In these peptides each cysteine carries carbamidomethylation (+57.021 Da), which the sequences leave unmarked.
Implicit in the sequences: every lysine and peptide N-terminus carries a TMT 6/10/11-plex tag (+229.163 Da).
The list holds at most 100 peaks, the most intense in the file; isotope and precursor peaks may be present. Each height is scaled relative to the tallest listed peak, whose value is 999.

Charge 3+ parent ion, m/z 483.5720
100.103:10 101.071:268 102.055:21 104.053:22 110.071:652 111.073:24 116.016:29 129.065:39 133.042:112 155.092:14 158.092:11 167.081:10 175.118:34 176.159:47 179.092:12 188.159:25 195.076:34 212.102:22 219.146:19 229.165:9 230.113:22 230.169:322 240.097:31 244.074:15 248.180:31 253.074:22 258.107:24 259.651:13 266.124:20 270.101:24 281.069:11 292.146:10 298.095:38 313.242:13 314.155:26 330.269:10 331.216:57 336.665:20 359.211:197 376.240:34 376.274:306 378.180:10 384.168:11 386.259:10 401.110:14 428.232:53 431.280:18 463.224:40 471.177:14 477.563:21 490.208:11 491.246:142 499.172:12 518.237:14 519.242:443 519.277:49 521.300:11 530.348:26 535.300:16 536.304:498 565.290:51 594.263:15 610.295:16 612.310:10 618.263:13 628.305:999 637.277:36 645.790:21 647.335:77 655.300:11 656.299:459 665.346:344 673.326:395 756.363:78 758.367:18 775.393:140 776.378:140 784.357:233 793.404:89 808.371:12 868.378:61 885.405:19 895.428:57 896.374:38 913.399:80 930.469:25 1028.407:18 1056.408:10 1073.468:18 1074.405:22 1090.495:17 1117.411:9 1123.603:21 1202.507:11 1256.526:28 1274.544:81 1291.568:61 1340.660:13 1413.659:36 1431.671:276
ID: ECHQECK, 99%
PTMs: only the fixed ones; Matched intensity: 74%; Bonds covered: 6 of 6; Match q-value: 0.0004; Protein: Uncharacterized protein (NEMVEDRAFT_v1g54197, A7SB26); Residues whose order the peaks leave open: none
Fragment assignments:
- 628.305: a3
- 110.071: imm. H
- 536.304: y2
- 656.299: b3
- 519.242: b2
- 665.346: y3
- 230.169: tag ion
- 376.274: y1
- 101.071: imm. Q
- 784.357: b4
- 359.211: b1
- 491.246: a2
- 775.393: y4-18
- 776.378: y4-17
- 133.042: imm. C(cam)
- 793.404: y4
- 913.399: b5
- 756.363: a4
- 647.335: y3-18
- 331.216: a1
- 519.277: y2-17
- 896.374: b5-17
- 298.095: internal CH
- 240.097: internal QE-18
- 930.469: y5
- 270.101: internal CH-28
- 111.073: imm. H 13C
- 258.107: internal QE
- 230.113: internal QE-28
- 102.055: imm. E
- 477.563: precursor-18^3
- 266.124: internal HQ
- 885.405: a5
- 1073.468: y6-17
- 1090.495: y6
- 384.168: b4-17^2
- 1056.408: b6-17

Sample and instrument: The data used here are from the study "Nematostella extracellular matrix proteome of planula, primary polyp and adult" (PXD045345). In terms of species, the sample is from Nematostella vectensis. The protease here was trypsin. Mass spectrometer: Q Exactive.